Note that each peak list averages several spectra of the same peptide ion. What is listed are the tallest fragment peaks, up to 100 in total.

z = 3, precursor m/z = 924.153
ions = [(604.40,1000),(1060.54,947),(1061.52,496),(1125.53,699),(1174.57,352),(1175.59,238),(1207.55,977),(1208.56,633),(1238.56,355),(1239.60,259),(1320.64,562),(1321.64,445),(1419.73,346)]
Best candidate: LEDAIEHLTNAIVLNPLSAIM(ox)YGTR
Assignment confidence: toss-up, 60%
Alternatives: nothing close
Peaks accounted for: 604.40 b11²⁺, 1207.55 b11, 1208.56 b11 M+1, 1238.56 y11, 1239.60 y11 M+1, 1320.64 b12, 1321.64 b12 M+1, 1419.73 b13

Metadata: Origin (species): Zea mays. Fragmentation by HCD. Fragment m/z values are accurate only to about 0.5.